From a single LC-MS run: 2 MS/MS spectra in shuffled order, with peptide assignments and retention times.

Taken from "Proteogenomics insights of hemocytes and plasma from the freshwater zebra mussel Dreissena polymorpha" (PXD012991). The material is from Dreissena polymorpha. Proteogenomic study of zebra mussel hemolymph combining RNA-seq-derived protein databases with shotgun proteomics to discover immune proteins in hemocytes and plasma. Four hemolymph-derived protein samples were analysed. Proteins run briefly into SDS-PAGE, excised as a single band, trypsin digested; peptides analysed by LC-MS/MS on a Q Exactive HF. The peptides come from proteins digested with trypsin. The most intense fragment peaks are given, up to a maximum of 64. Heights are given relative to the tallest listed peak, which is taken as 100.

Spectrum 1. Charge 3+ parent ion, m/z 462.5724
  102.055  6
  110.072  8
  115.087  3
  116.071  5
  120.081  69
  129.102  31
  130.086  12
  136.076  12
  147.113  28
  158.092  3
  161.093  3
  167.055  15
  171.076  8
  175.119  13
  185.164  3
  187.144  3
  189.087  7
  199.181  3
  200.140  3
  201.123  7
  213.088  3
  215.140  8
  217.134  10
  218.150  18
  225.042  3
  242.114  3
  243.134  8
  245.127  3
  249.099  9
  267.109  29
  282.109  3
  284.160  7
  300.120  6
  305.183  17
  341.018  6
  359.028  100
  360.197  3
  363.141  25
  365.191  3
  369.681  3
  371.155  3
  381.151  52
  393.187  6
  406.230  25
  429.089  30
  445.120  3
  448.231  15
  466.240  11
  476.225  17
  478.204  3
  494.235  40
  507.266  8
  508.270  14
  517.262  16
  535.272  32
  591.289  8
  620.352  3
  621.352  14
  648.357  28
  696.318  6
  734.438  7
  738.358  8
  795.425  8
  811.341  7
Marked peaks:
147.113 → y1 +K
218.150 → y2 +A
305.183 → y3 +S
406.230 → y4 +T
535.272 → y5 +E
648.357 → y6 +L
795.425 → y7 +F
267.109 → b2 +EH
381.151 → b3 +N
494.235 → b4 +I
591.289 → b5 +P
738.358 → b6 +F
369.681 → b6²⁺
129.102 → y1-H2O
130.086 → y1-NH3
200.140 → y2-H2O
201.123 → y2-NH3
517.262 → y5-H2O
249.099 → b2-H2O
363.141 → b3-H2O
476.225 → b4-H2O
102.055 → a1
466.240 → a4
161.093 → TS-CO internal
171.076 → TS-H2O internal
189.087 → TS internal
215.140 → LE-CO internal
217.134 → PF-CO internal
243.134 → LE internal
245.127 → PF internal
365.191 → HNI internal
110.072 → imm. H
120.081 → imm. F
Peptide: EHNIPFLETSAK (near certain, 99%)
Recorded at 49.9 min

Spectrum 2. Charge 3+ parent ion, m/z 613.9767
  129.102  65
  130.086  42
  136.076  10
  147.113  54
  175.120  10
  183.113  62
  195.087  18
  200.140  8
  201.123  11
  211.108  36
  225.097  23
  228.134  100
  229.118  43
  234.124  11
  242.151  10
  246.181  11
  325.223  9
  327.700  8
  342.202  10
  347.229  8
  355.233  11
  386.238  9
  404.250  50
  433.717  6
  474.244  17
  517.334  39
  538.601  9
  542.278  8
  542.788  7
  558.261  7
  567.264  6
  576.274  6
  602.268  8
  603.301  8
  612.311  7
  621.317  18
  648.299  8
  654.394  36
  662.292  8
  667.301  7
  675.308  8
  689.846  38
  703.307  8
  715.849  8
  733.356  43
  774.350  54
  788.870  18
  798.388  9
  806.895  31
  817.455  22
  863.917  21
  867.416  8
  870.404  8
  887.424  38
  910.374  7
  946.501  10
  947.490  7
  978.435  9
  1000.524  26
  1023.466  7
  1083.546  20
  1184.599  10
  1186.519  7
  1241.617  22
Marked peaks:
147.113 → y1 +K
246.181 → y2 +V
347.229 → y3 +T
404.250 → y4 +G
517.334 → y5 +L
654.394 → y6 +H
327.700 → y6²⁺
817.455 → y7 +Y
946.501 → y8 +E
1083.546 → y9 +H
542.278 → y9²⁺
1184.599 → y10 +T
1241.617 → y11 +G
621.317 → y11²⁺
689.846 → y12²⁺ +H
733.356 → y13²⁺ +S
806.895 → y14²⁺ +F
863.917 → y15²⁺ +N
228.134 → b2 +LN
1023.466 → b9
1186.519 → b10 +Y
662.292 → b11²⁺ +H
129.102 → y1-H2O
130.086 → y1-NH3
386.238 → y4-H2O
612.311 → y11-H2O²⁺
798.388 → y14-NH3²⁺
211.108 → b2-NH3
788.870 → b14-H2O²⁺
200.140 → a2
183.113 → TV-H2O internal
195.087 → HG internal
201.123 → TV internal
225.097 → SH internal
136.076 → imm. Y
Peptide: LNFSHGTHEYHLGTVK (near certain, 99%)
Likely interfering peptide: VEIIANDQGNR, charge 2, m/z 614.82; its peaks: y1 175.120, b2 229.118, b3 342.202, y4 474.244, y6 703.307, y7 774.350
Recorded at 33.0 min